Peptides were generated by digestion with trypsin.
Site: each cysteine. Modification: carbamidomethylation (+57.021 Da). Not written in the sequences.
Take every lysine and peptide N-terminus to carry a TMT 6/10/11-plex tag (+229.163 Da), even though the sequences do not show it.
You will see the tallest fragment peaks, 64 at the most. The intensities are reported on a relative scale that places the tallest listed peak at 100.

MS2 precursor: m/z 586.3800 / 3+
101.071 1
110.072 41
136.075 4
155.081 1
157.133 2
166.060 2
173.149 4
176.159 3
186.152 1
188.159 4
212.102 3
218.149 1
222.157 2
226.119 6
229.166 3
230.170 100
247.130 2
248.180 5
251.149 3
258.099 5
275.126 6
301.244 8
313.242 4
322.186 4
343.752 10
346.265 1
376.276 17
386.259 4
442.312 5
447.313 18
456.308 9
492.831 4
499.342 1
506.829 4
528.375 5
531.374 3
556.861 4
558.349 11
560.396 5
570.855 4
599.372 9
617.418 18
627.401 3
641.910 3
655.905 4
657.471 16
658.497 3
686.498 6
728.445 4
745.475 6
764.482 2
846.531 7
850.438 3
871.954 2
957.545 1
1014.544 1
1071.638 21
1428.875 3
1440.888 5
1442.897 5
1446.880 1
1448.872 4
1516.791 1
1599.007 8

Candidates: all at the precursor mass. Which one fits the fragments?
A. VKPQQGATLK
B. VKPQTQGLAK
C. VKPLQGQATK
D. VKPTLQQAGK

B fits best.

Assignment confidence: 99%
Assigned peaks:
| m/z | ion |
|---|---|
| 101.071 | Q immonium |
| 230.170 | cleaved tag |
| 301.244 | a1 |
| 343.752 | b2++ |
| 376.276 | y1 |
| 447.313 | y2 |
| 456.308 | b4++ |
| 506.829 | b5++ |
| 560.396 | y3 |
| 570.855 | b6++ |
| 599.372 | b7++ |
| 617.418 | y4 |
| 655.905 | b8++ |
| 658.497 | a2 |
| 686.498 | b2 |
| 728.445 | y5-NH3 |
| 745.475 | y5 |
| 846.531 | y6 |
| 957.545 | y7-NH3 |
| 1071.638 | y8 |
| 1428.875 | y9 |